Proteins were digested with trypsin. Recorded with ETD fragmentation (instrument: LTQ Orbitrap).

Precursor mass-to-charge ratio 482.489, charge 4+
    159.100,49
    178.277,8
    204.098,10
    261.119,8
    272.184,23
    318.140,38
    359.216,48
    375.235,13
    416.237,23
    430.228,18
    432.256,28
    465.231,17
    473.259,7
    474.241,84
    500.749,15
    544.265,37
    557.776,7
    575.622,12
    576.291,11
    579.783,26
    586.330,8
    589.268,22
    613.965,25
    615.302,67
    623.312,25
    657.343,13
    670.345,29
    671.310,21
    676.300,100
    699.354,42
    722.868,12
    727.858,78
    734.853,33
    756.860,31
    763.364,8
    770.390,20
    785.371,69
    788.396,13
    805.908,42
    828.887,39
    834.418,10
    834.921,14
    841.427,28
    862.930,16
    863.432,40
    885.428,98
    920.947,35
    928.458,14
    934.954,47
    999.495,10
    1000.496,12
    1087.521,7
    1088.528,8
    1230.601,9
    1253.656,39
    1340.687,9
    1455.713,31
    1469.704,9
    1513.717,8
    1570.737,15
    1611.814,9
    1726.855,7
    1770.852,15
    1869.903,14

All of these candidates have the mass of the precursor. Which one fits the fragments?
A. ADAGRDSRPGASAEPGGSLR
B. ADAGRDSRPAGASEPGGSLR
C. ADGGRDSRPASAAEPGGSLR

C
Ion matches (c and z): 21 for A, 16 for B and 34 for C.

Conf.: 99%
Annotated peaks: z1 (159.10); c2 (204.10); c3 (261.12); z2 (272.18); c4 (318.14); z3 (359.22); y3 (375.24); z4 (416.24); y4 (432.26); c9^2 (465.23); z5 (473.26); c5 (474.24); c10^2 (500.75); c11^2 (544.27); z18^3 (575.62); c12^2 (579.78); y6 (586.33); c6 (589.27); z19^3 (613.97); c13^2 (615.30); z14^2 (670.35); c7 (676.30); z7 (699.35); z15^2 (727.86); c16^2 (756.86); z8 (770.39); c17^2 (785.37); z16^2 (805.91); c18^2 (828.89); z17^2 (834.42); z17^2 iso1 (834.92); z9 (841.43); z18^2 (862.93); c19^2 (885.43); z10 (928.46); z11 (999.50); c10 (1000.50); c11 (1087.52); c11 iso1 (1088.53); z13+H (1253.66); z14+H (1340.69); z15+H (1455.71); z16+H (1611.81)